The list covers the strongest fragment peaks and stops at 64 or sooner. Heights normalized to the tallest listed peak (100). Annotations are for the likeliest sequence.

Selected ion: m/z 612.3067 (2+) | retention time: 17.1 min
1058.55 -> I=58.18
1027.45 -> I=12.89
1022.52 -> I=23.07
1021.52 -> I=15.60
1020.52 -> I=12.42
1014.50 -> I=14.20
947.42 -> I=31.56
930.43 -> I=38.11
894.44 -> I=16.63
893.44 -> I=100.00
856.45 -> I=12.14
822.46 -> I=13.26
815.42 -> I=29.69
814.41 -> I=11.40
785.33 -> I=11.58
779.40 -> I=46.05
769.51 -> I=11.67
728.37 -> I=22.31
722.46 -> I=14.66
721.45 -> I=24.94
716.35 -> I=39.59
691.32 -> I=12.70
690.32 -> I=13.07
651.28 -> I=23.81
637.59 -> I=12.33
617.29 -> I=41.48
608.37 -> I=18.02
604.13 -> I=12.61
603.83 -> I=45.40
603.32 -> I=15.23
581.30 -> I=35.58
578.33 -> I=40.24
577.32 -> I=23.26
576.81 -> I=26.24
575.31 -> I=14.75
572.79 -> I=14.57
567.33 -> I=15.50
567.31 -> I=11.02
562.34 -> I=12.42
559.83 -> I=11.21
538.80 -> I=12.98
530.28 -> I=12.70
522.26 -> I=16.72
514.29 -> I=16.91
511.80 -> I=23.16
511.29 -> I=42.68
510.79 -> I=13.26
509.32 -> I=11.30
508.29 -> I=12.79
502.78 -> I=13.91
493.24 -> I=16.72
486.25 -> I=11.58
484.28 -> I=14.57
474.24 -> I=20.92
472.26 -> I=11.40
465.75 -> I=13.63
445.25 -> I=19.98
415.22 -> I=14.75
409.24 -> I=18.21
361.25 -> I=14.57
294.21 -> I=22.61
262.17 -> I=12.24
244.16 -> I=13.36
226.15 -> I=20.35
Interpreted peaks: 294.21 y2+, 409.24 y3+, 508.29 y4+, 779.40 y7+, 893.44 y8+, 1021.52 y9+, 511.29 y9++, 576.81 y10++, 445.25 b4+, 617.29 b6+, 716.35 b7+, 815.42 b8+, 930.43 b9+, 1058.55 b10+, 484.28 b5-H2O+, 603.32 prec-H2O++, 894.44 y8+ isotope
Hits:
  AMKNGDVVDKF (99%)
PTMs: none | Bonds covered: 9 of 10 | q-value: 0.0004 | From protein: Thioredoxin, mitochondrial (TXN2, Q99757) | Species: Homo sapiens | Neutral mass: 1222.599 Da | Residues the ladder does not order: G5-D6

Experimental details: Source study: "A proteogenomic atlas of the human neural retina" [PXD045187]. This one is from Homo sapiens. Conditions of this sample: material: neural retina; clinical group: healthy (no visual impairment). Proteolysis was carried out with chymotrypsin. Measured on timsTOF Pro 2. The fragment scans are low resolution (about ±0.5 m/z).